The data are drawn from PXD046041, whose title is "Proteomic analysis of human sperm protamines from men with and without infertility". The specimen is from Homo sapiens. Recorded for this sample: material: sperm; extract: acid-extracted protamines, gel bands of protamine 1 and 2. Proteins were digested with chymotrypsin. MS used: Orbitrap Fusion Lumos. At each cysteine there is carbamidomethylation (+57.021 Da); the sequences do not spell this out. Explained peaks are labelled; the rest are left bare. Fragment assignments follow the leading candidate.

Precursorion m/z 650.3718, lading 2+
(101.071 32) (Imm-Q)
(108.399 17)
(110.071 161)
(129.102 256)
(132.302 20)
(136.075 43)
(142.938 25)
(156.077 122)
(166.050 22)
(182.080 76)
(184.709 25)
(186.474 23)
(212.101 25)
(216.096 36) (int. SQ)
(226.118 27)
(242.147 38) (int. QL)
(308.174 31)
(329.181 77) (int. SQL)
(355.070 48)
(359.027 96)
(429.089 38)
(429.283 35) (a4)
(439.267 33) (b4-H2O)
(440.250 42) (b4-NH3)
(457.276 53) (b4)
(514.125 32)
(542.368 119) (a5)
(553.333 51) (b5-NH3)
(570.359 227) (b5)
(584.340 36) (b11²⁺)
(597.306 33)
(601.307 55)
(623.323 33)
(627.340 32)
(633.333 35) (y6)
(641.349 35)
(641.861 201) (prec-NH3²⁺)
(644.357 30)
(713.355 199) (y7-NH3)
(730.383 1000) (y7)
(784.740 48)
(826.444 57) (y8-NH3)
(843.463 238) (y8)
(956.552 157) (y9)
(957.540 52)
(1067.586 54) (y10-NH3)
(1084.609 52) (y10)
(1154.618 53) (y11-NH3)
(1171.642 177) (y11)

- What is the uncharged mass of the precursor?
  It is 1298.729 Da, since (m/z − 1.00728) × 2 gives that value.

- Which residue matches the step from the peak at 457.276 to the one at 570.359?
  A difference of 113.083 is observed; it matches leucine or isoleucine (L/I), residue mass 113.084.

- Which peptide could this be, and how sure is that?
  KSQLLPVGRTSN (confident)

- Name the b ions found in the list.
  b4, b5 and b11.